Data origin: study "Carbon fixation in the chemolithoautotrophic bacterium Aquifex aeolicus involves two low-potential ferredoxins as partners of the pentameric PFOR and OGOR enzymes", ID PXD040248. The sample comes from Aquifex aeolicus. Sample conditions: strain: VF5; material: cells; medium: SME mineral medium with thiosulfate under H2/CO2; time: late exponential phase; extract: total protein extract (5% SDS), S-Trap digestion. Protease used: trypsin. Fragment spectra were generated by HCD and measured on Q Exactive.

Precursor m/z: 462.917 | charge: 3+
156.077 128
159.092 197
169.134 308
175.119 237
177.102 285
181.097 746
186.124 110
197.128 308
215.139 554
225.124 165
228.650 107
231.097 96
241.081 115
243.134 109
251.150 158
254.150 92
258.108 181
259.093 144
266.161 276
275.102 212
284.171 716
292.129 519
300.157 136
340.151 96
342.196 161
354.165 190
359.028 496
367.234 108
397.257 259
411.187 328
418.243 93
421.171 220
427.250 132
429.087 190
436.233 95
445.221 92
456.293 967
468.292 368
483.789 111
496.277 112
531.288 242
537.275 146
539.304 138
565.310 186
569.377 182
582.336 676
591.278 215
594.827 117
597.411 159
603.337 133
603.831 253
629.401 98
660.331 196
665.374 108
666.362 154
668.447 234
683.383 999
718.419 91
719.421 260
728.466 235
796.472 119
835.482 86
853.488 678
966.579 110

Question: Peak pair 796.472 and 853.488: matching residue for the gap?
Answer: Subtraction gives 57.016, which matches the residue mass of glycine (G) (57.021).

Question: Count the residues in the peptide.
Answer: Residues: 12.

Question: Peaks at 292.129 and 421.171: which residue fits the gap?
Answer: The match is glutamate (E): gap 129.042, residue mass 129.043.

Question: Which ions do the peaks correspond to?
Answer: 284.171 -> y2 | 397.257 -> y3 | 468.292 -> y4 | 582.336 -> y5 | 683.383 -> y6 | 342.196 -> y6^2+ | 796.472 -> y7 | 853.488 -> y8 | 427.250 -> y8^2+ | 966.579 -> y9 | 483.789 -> y9^2+ | 292.129 -> b2 | 421.171 -> b3 | 591.278 -> b5 | 266.161 -> y2-H2O | 565.310 -> y5-NH3 | 665.374 -> y6-H2O | 666.362 -> y6-NH3 | 835.482 -> y8-H2O | 418.243 -> y8-H2O^2+ | 539.304 -> y10-H2O^2+ | 603.337 -> y11-H2O^2+ | 603.831 -> y11-NH3^2+ | 275.102 -> b2-NH3 | 197.128 -> internal LT-H2O | 215.139 -> internal LT | 225.124 -> internal EL-H2O | 243.134 -> internal EL | 251.150 -> internal LH | 258.108 -> internal QE | 300.157 -> internal ELG | 436.233 -> internal NALH

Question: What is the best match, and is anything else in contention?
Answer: YQELGLTNALHK
ID confidence: confident

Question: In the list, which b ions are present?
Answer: b2, b3 and b5.

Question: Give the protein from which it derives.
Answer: sulfiredoxin (aq_324, O66661), residues 202 to 213.

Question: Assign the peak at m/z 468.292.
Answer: At m/z 468.292: y4, corresponding to the last 4 residues (ALHK), charge 1+.

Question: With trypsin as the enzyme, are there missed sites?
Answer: There are none.